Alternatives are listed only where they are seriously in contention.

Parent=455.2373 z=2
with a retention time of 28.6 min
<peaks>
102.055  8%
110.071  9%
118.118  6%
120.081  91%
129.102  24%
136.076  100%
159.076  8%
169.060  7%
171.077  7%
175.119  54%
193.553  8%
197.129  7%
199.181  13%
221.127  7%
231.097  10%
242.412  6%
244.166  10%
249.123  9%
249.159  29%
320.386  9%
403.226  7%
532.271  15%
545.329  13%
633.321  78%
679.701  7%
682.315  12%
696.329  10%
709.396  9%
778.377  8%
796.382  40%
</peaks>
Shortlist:
- IYTEIDR | confident, 99%
Modifications: none; Theoretical neutral mass: 908.4603 Da; Cleavages seen: 5 of 6; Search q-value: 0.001; Organism: Bacillus amyloliquefaciens; Neutral mass: 908.460 Da; Residues whose order the peaks leave open: I5-D6
Marked peaks:
m/z 136.076: Y immonium
m/z 633.321: y5
m/z 175.119: y1
m/z 796.382: y6
m/z 249.159: a2
m/z 532.271: y4
m/z 231.097: internal TE
m/z 778.377: y6-H2O
m/z 102.055: E immonium
m/z 403.226: y3

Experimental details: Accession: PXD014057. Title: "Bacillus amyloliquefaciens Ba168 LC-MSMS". Sample: Bacillus amyloliquefaciens. Recorded for this sample: strain: Ba168 (CGMCC 6462); material: culture supernatant proteins; medium: inorganic nitrogen medium (glucose, ammonium sulfate); time: 72 h; extract: ammonium sulfate precipitate, tryptic digest. For digestion, trypsin was used. Acquisition instrument: Q Exactive.